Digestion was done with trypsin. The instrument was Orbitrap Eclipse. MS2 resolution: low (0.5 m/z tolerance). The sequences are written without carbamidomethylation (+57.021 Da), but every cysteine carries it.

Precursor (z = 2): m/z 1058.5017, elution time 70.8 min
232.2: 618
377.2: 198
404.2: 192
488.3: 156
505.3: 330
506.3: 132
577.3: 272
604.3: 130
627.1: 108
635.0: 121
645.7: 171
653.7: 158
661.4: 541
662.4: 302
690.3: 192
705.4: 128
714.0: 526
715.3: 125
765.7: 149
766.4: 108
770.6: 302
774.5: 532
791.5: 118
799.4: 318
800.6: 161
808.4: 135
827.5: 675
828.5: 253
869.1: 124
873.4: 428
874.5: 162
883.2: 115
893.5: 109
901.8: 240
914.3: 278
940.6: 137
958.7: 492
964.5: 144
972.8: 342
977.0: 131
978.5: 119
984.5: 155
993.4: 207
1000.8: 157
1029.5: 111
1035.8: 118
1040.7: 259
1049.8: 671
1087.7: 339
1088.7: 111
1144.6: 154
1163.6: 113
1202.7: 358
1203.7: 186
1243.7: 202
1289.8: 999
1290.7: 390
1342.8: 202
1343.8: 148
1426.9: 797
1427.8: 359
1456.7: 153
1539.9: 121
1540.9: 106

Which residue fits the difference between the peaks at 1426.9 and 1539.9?
Gap: 113.0 | Match: leucine or isoleucine (L/I) | Residue mass: 113.1

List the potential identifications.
{"AEGGFDIHSDDVVLGVTGDGR": "99%"}

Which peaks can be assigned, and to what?
232.2 y2
404.2 y4
488.3 y5-NH3
505.3 y5
506.3 y5 M+1
577.3 b6
604.3 y6
645.7 y13++
661.4 y7
662.4 y7 M+1
690.3 b7
714.0 y14++
770.6 y15++
774.5 y8
799.4 a8
827.5 b8
828.5 b8 M+1
873.4 y9
874.5 y9 M+1
901.8 y17++
958.7 y19++
972.8 y10
1029.5 b10
1049.8 p-H2O++
1087.7 y11
1088.7 y11 M+1
1144.6 b11
1202.7 y12
1203.7 y12 M+1
1243.7 b12
1289.8 y13
1290.7 y13 M+1
1342.8 b13
1343.8 b13 M+1
1426.9 y14
1427.8 y14 M+1
1539.9 y15
1540.9 y15 M+1

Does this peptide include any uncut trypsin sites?
It has none.

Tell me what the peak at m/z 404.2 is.
Ion y4 is the peak at m/z 404.2: the last 4 residues (GDGR), charge 1+.